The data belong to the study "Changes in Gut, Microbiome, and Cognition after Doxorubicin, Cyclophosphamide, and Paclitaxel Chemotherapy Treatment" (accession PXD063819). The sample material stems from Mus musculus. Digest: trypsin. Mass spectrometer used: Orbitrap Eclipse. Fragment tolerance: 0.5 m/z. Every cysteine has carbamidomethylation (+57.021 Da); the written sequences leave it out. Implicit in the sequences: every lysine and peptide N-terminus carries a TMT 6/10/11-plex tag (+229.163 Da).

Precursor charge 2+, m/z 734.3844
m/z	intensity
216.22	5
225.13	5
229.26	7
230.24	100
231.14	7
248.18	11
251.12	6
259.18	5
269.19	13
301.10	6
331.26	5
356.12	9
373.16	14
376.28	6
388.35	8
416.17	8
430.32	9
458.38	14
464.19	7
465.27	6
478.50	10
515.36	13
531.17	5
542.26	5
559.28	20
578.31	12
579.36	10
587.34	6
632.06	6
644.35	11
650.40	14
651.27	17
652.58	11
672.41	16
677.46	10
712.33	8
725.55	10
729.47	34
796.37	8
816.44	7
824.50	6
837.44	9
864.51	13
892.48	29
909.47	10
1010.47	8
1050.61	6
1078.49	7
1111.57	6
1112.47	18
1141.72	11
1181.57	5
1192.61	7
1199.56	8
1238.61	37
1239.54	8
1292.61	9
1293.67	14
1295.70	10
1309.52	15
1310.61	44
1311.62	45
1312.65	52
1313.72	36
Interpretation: PMTLGYWNTR
Chance of being right: 99%
Modified residues: only the fixed ones | Matched intensity: 28% | Cleavages seen: 9 of 9 | From protein: Glutathione S-transferase Mu 3 (Gstm3, P19639) | Taxon: Mus musculus | Neutral mass: 1466.754 Da | Stretches of unproven order: none
Labelled peaks:
259.18 y2-17
373.16 y3-17
430.32 a2
458.38 b2
542.26 b3-17
559.28 b3
644.35 a4
672.41 b4
725.55 prec-18^2
729.47 b5
796.37 y6
864.51 a6
892.48 b6
909.47 y7
1010.47 y8
1050.61 a7
1078.49 b7
1141.72 y9
1192.61 b8
1293.67 b9